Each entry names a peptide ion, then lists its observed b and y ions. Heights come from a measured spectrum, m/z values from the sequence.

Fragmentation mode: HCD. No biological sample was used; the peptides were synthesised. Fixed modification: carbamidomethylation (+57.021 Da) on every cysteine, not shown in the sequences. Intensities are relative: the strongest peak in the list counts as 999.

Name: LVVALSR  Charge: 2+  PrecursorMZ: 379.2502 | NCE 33
175.119	333	y1
213.160	229	b2
262.151	50	y2
375.235	127	y3
446.272	387	y4
545.341	999	y5
644.409	172	y6

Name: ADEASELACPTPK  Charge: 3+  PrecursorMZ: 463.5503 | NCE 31
147.113	834	y1
187.071	352	b2
221.637	24	y4^2+
244.166	999	y2
301.652	147	y5^2+
316.114	658	b3
345.213	89	y3
387.151	227	b4
393.713	16	y7^2+
442.266	572	y4
458.234	69	y8^2+
474.183	152	b5
602.297	998	y5
603.226	141	b6
673.334	734	y6
716.310	133	b7
786.418	202	y7
787.347	83	b8
915.460	16	y8
947.378	12	b9
1073.530	9	y10

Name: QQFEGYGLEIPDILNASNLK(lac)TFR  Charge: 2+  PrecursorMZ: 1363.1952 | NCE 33
175.119	106	y1
257.124	104	b2
322.187	36	y2
404.193	47	b3
423.235	79	y3
533.235	14	b4
623.351	60	y4
736.435	43	y5
753.320	16	b6
850.478	48	y6
923.426	24	b8
937.510	84	y7
1008.547	97	y8
1052.468	25	b9
1122.590	177	y9
1165.552	17	b10
1235.674	156	y10
1348.758	269	y11
1463.785	49	y12
1560.838	999	y13
1673.922	145	y14
1802.965	106	y15
1916.049	28	y16
1973.070	85	y17

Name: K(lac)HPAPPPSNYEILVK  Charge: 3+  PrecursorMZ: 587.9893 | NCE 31
147.113	267	y1
246.181	175	y2
253.640	89	b4^2+
302.166	787	b5^2+
338.182	357	b2
350.692	202	b6^2+
359.265	118	y3
399.219	78	b7^2+
435.235	19	b3
439.753	38	y7^2+
442.735	37	b8^2+
472.349	57	y4
499.756	16	b9^2+
506.272	999	b4
531.795	26	y9^2+
580.322	184	y10^2+
601.392	62	y5
603.325	599	b5
628.848	44	y11^2+
645.809	11	b11^2+
700.378	94	b6
702.351	41	b12^2+
764.455	81	y6
808.428	2	b14^2+
878.498	98	y7
965.530	85	y8
998.505	30	b9
1062.583	307	y9
1159.636	51	y10
1161.569	4	b10
1290.611	5	b11
1403.695	2	b12

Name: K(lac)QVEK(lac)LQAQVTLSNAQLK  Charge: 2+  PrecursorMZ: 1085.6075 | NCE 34
147.113	135	y1
329.182	126	b2
428.250	224	b3
557.293	33	b4
699.385	283	b11^2+
757.409	256	b5
799.443	99	b13^2+
856.465	80	b14^2+
870.493	34	b6
874.499	999	y8
985.549	25	y17^2+
998.552	14	b7

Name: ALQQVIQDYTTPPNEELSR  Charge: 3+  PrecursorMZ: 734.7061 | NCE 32
175.119	376	y1
185.128	114	b2
262.151	33	y2
313.187	159	b3
374.185	10	y6^2+
375.235	37	y3
422.712	142	y7^2+
441.246	60	b4
471.238	999	y8^2+
504.278	75	y4
521.762	2	y9^2+
540.314	211	b5
633.320	24	y5
653.398	103	b6
747.363	91	y6
775.360	22	y13^2+
781.457	22	b7
844.416	208	y7
896.484	80	b8
941.469	738	y8
945.466	2	y16^2+
1042.516	99	y9
1059.547	17	b9
1143.564	89	y10
1160.595	3	b10
1261.642	2	b11
1421.654	8	y12
1662.797	1	y14

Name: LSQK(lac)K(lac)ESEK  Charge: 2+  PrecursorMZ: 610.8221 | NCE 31
147.113	870	y1
201.123	429	b2
276.155	115	y2
329.182	174	b3
363.187	524	y3
446.735	70	y6^2+
492.230	598	y4
510.764	413	y7^2+
529.298	199	b4
554.280	263	y8^2+
692.346	999	y5
729.414	17	b5
858.457	13	b6
892.462	895	y6
1020.521	306	y7
1107.553	657	y8

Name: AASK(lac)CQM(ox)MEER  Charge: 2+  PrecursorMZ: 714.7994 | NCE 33
143.081	198	b2
175.119	999	y1
304.162	233	y2
356.144	95	y5^2+
433.204	154	y3
564.245	131	y4
711.280	226	y5
839.339	365	y6